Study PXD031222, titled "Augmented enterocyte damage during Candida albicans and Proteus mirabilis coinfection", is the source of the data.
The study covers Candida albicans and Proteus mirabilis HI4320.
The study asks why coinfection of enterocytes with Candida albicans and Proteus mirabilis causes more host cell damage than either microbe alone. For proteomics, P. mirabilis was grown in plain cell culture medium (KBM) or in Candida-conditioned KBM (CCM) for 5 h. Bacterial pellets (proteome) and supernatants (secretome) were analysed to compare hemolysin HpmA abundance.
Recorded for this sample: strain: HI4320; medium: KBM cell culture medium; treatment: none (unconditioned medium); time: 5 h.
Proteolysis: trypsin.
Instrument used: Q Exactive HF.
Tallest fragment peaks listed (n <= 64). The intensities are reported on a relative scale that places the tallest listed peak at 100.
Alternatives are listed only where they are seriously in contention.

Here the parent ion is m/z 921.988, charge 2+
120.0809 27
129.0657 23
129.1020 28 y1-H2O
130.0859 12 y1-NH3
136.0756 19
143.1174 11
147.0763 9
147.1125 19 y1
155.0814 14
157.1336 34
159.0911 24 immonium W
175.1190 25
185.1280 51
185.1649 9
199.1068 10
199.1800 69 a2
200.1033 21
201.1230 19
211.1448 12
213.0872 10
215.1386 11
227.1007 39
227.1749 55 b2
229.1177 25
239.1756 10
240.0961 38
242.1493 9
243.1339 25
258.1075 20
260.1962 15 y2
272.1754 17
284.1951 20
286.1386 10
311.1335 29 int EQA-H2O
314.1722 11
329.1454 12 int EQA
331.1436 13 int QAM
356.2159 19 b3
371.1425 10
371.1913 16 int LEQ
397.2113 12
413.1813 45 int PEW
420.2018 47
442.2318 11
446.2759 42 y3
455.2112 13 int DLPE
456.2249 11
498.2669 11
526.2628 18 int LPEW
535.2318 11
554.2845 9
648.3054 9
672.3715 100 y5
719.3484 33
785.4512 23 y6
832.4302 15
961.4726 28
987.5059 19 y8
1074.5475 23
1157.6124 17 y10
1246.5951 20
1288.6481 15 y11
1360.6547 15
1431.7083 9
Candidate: LLEQAMGLSDLPEWLK, almost certain
Mods: none
Intensity explained: 43%
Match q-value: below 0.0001
Protein match: Monooxygenase (visC, B4F0P0)
Protein positions: 386-401
Precursor neutral mass: 1841.961 Da
Probably co-isolated: ALVEANGDIELAIDNMR, 2+, precursor 922.46. Ions: y1 175.1190, b2 185.1280, b3 284.1951, y3 420.2018, y6 719.3484, y7 832.4302, y8 961.4726, y12 1360.6547